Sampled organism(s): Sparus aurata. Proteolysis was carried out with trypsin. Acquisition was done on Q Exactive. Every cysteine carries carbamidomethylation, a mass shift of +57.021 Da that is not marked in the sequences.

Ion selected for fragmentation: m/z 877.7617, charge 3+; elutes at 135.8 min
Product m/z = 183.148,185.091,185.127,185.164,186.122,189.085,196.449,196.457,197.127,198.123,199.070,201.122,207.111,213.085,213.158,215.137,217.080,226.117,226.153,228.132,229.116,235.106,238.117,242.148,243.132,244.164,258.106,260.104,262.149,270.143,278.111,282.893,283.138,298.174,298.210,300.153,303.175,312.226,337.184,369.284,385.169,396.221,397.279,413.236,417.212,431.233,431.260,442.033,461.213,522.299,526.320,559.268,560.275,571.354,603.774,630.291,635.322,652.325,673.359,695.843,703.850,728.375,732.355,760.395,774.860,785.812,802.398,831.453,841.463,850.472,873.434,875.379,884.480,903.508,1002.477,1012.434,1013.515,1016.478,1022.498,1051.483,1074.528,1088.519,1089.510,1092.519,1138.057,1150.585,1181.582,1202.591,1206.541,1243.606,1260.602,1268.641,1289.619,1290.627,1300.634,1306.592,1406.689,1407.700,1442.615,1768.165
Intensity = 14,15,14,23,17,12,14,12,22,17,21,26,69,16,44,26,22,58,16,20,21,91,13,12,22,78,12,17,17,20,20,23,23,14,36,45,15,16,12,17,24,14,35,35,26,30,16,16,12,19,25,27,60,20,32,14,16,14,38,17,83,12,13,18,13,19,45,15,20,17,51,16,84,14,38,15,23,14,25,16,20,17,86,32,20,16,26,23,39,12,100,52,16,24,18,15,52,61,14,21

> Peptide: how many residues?
Residue count: 23.

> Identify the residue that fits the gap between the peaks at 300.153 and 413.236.
A residue mass of 113.084, that of leucine or isoleucine (L/I), matches the observed gap of 113.083.

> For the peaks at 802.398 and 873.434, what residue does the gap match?
The two peaks differ by 71.036; this matches alanine (A), residue mass 71.037.

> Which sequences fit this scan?
AVELLSEVVQNCSLSEAEIEQQR
Estimated probability: 90%
Alternative assignments: none found

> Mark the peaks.
b3	300.153
y2	303.175
y5^2	337.184
b4	413.236
y3	431.233
b5	526.320
y4	560.275
y5	673.359
y6	802.398
b8	841.463
y7	873.434
y8	1002.477
y9	1089.510
y10	1202.591
y11	1289.619
y11 13C	1290.627

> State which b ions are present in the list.
b3, b4, b5 and b8.

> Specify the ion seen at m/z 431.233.
The annotation at m/z 431.233 is y3, which stands for the last 3 residues (QQR), charge 1+.